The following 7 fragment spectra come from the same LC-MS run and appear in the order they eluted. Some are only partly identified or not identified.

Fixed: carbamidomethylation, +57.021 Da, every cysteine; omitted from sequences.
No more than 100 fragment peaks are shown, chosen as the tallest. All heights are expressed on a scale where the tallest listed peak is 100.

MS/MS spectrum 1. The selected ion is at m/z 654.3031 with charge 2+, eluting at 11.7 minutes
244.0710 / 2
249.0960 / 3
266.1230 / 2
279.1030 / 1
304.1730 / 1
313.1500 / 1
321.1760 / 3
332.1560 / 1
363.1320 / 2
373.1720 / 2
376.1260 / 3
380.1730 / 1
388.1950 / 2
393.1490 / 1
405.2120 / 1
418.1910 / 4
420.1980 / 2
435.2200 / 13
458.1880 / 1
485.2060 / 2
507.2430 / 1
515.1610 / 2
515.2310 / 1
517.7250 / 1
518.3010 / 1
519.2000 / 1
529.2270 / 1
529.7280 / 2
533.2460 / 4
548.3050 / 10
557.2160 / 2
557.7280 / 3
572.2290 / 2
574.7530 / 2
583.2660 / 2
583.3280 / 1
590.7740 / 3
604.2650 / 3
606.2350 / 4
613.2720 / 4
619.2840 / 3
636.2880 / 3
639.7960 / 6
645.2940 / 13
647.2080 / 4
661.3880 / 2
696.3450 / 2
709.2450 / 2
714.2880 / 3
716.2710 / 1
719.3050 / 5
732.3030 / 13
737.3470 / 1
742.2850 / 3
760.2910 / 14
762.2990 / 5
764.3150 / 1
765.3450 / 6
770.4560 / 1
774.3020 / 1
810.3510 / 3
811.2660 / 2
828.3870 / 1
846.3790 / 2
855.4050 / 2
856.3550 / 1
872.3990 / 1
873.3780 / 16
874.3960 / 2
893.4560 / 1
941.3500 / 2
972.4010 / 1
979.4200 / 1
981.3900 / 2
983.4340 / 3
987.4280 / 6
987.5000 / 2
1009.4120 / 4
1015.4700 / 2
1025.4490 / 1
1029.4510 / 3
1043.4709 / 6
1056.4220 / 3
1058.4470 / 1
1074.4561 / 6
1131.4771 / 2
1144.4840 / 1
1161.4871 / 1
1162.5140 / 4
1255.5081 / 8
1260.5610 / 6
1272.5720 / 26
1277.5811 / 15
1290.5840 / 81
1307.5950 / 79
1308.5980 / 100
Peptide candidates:
1. QHNQDLINSSK + an aluminium ion in place of three protons (+23.958 Da) (site open), 90%
Fragment matches: 321.1760 is y3 +SSK, 435.2200 is y4 +N, 548.3050 is y5 +I, 661.3880 is y6 +L, 266.1230 is b2 +QH, 380.1730 is b3 +N, 647.2080 is b5 +QD(al), 760.2910 is b6 +L, 873.3780 is b7 +I, 987.4280 is b8 +N, 1074.4561 is b9 +S, 1161.4871 is b10 +S, 418.1910 is y4-17, 1025.4490 is y9-17, 1162.5140 is y10-17, 249.0960 is b2-17, 742.2850 is b6-18, 856.3550 is b7-17, 485.2060 is b8-18^2, 529.2270 is b9-17^2, 732.3030 is a6, 645.2940 is p-18^2, 1307.5950 is p, 1308.5980 is p iso1

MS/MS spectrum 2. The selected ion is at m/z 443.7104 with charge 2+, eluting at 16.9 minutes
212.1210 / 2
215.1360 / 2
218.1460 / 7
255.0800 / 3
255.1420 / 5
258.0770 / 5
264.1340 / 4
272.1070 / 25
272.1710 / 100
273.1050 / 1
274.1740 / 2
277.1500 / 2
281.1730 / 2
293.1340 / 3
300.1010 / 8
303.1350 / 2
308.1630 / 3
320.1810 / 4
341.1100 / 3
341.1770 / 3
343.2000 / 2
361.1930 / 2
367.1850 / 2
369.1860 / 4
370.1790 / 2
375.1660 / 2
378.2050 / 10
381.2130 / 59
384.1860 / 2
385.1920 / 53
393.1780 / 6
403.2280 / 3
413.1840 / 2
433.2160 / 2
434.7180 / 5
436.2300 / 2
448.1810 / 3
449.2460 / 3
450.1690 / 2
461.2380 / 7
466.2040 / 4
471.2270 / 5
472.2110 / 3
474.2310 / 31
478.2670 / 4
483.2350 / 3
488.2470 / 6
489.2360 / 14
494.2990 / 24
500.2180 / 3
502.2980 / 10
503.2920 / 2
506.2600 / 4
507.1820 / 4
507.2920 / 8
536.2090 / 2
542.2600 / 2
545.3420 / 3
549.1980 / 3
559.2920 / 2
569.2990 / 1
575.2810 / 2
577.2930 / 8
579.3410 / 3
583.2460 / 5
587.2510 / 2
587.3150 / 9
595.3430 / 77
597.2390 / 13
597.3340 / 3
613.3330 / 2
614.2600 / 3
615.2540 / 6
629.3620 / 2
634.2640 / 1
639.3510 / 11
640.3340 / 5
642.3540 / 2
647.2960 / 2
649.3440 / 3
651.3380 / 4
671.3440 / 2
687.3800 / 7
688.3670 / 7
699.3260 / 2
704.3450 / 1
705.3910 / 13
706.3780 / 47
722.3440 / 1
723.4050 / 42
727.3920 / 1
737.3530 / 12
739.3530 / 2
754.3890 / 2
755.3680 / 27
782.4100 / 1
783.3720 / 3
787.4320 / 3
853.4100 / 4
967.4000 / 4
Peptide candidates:
1. MN(-nh3)ALSDPR, 55%
Fragment matches: 272.1710 is y2 +PR, 474.2310 is y4 +SD, 587.3150 is y5 +L, 755.3680 is y7 +N(-nh3)A, 300.1010 is b3 +MN(-nh3)A, 413.1840 is b4 +L, 500.2180 is b5 +S, 255.1420 is y2-17, 369.1860 is y3-18, 569.2990 is y5-18, 737.3530 is y7-18, 597.2390 is b6-18, 272.1070 is a3, 385.1920 is a4

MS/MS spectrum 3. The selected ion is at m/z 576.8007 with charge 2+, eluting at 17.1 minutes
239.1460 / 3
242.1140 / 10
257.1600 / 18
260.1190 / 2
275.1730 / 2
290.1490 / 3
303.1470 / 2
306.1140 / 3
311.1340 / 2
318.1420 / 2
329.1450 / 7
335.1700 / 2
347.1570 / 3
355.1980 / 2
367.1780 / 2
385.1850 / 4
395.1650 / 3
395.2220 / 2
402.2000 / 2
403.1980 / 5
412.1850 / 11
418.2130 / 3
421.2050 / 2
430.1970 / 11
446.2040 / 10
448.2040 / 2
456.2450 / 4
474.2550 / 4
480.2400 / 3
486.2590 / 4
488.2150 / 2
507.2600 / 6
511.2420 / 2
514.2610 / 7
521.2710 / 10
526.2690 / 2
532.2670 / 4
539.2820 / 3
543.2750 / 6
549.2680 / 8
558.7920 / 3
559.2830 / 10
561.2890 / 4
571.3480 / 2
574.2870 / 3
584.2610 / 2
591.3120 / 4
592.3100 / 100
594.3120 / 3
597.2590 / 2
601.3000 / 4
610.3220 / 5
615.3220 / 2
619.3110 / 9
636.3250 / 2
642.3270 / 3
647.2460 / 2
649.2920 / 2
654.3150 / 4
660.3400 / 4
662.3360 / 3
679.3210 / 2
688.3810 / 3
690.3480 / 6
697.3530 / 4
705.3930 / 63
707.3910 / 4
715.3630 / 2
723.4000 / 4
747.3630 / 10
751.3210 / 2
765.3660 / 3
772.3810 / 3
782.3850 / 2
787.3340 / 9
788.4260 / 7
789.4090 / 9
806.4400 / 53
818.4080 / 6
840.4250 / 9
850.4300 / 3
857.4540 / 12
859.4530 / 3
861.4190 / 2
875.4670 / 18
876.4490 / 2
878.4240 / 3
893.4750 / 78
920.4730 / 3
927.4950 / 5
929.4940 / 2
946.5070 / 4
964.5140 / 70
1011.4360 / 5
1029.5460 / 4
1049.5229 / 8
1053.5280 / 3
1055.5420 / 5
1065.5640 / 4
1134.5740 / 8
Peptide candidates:
1. STASTIAT(-h2o)YQK, 85%
PTMs: dehydration on T8
Error: +4.0 ppm
Fragment matches: 275.1730 is y2 +QK, 521.2710 is y4 +T(-h2o)Y, 592.3100 is y5 +A, 705.3930 is y6 +I, 806.4400 is y7 +T, 893.4750 is y8 +S, 964.5140 is y9 +A, 1065.5640 is y10 +T, 347.1570 is b4, 448.2040 is b5 +T, 561.2890 is b6 +I, 715.3630 is b8 +AT(-h2o), 878.4240 is b9 +Y, 257.1600 is y2-18, 421.2050 is y3-17, 788.4260 is y7-18, 789.4090 is y7-17, 875.4670 is y8-18, 876.4490 is y8-17, 946.5070 is y9-18, 242.1140 is b3-18, 329.1450 is b4-18, 430.1970 is b5-18, 543.2750 is b6-18, 697.3530 is b8-18, 850.4300 is a9, 446.2040 is AT(-h2o)YQ internal

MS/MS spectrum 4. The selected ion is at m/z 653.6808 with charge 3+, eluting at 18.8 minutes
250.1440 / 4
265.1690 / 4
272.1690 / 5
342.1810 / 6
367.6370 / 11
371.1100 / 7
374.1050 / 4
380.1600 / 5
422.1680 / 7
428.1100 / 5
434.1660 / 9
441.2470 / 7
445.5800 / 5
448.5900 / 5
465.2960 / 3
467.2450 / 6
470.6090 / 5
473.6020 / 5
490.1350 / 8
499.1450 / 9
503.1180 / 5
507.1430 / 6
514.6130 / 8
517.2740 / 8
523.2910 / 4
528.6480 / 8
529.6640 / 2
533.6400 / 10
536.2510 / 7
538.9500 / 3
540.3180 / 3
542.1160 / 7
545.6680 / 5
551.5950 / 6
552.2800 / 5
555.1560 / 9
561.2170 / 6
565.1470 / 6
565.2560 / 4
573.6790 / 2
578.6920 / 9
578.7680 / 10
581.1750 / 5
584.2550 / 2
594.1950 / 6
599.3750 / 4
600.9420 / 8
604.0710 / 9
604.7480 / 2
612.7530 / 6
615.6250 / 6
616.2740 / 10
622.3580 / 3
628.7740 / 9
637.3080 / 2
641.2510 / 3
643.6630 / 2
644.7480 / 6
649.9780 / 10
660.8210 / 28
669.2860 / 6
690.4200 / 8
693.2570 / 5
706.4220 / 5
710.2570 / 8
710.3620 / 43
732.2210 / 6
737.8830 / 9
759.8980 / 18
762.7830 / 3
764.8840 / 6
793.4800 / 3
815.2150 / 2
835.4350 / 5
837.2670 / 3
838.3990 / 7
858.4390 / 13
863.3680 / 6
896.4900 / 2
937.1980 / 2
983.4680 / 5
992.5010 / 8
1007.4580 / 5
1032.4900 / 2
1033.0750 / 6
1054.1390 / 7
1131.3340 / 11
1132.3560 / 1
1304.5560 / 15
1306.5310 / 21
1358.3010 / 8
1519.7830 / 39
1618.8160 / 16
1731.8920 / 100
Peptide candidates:
1. NLNVVVGSEHTH(ox)GAQKPR, 20%
2. NLNVVVGSEH(ox)THGAQKPR, 20%
The doubt is over which residue is modified.
Fragment matches for the leading candidate: 272.1690 is y2 +PR, 660.8210 is y12^2, 710.3620 is y13^2 +V, 759.8980 is y14^2 +V, 1731.8920 is y16 +NV, 342.1810 is b3 +NLN, 441.2470 is b4 +V, 540.3180 is b5 +V, 523.2910 is b5-17, 622.3580 is b6-17, 835.4350 is b16-18^2

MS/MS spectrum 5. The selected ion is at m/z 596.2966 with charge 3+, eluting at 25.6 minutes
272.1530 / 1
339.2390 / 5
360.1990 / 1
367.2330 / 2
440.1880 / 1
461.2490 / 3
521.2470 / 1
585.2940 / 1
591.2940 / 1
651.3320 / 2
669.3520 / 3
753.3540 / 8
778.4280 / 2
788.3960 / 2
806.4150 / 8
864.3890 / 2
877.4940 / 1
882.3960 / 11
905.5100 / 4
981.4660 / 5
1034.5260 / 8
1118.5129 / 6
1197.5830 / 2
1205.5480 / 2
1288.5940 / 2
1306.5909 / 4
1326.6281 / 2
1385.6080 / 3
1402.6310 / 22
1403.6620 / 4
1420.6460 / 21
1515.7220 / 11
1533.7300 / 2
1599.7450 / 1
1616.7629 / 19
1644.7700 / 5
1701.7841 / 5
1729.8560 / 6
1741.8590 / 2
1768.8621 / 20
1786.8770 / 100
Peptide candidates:
1. GITINT(-h2o)SHVEYETANR, 60%
2. GIT(-h2o)INTSHVEYETANR, 20%
3. GITINTS(-h2o)HVEYETANR, 5%
The doubt is over which residue is modified.
Fragment matches for the leading candidate: 360.1990 is y3 +ANR, 461.2490 is y4 +T, 753.3540 is y6 +YE, 882.3960 is y7 +E, 981.4660 is y8 +V, 1118.5129 is y9 +H, 1205.5480 is y10 +S, 1288.5940 is y11 +T(-h2o), 1402.6310 is y12 +N, 1515.7220 is y13 +I, 1616.7629 is y14 +T, 1729.8560 is y15 +I, 669.3520 is b7, 806.4150 is b8 +H, 1034.5260 is b10 +VE, 1197.5830 is b11 +Y, 1326.6281 is b12 +E, 864.3890 is y7-18, 1385.6080 is y12-17, 1599.7450 is y14-17, 367.2330 is b4-18, 788.3960 is b8-18, 1786.8770 is p

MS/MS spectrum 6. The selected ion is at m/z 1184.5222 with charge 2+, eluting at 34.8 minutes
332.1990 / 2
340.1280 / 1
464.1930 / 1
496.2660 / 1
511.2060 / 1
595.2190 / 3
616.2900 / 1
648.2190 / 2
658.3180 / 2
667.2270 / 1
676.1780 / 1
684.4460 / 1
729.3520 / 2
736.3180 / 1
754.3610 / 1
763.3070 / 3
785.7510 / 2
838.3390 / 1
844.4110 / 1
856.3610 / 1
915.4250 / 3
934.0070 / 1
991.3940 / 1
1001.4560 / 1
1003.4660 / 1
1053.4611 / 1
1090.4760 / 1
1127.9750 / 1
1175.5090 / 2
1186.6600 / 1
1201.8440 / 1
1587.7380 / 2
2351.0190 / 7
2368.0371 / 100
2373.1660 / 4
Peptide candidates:
1. ADYNMSVGQSELASGQ(deam)AYYNAK, 60%
2. ADYNMSVGQ(deam)SELASGQAYYNAK, 20%
The doubt is over which residue is modified.
Fragment matches for the leading candidate: 332.1990 is y3 +NAK, 658.3180 is y5 +YY, 729.3520 is y6 +A, 915.4250 is y8 +GQ(deam), 1587.7380 is y15, 595.2190 is b5, 838.3390 is b8 +SVG, 1001.4560 is y19-17^2, 763.3070 is b7-18, 1175.5090 is p-18^2, 2368.0371 is p

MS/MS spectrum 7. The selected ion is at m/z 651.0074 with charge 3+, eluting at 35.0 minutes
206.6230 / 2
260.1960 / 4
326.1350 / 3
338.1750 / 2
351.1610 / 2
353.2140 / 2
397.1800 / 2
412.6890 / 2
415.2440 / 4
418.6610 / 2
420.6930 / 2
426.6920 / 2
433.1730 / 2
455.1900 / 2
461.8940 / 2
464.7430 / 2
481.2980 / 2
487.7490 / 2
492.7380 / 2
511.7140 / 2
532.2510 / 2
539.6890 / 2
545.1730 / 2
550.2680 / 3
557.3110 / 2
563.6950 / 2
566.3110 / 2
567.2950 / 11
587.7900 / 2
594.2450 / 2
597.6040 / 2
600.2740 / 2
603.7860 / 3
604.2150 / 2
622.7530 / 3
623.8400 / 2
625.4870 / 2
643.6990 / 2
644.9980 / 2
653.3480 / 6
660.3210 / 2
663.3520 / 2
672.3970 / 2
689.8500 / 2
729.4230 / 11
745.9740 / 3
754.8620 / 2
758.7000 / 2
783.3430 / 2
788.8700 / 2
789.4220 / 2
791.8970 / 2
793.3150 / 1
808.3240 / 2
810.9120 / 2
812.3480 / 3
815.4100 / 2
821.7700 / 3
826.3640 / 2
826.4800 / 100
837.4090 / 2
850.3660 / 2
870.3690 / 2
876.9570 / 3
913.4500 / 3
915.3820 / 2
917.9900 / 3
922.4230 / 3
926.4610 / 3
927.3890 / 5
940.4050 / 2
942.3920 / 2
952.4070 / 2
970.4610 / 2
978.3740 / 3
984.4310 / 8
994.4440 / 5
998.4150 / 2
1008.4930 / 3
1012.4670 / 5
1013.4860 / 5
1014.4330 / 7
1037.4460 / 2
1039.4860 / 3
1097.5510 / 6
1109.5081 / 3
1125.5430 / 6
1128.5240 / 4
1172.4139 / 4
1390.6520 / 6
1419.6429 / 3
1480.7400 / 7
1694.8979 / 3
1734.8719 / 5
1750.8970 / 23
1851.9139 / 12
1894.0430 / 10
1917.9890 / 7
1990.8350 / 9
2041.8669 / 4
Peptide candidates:
1. VTGTITDGTGSLPGANVQIK and a sodium ion in place of a proton (+21.982 Da), position not fixed by the fragments, 40%
Fragment matches: 260.1960 is y2 +IK, 672.3970 is y6, 729.4230 is y7 +G, 826.4800 is y8 +P, 689.8500 is y14^2, 1750.8970 is y18, 1851.9139 is y19 +T, 926.4610 is y19^2, 1012.4670 is b11, 1125.5430 is b12 +L, 994.4440 is b11-18, 644.9980 is p-18^3

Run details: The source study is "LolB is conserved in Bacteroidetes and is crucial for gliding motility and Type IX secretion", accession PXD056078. Organism: Flavobacterium johnsoniae. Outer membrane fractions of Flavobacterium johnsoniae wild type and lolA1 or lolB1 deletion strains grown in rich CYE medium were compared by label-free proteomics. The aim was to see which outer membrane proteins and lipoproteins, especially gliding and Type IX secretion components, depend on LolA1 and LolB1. The digestion used trypsin. Instrument = timsTOF Pro.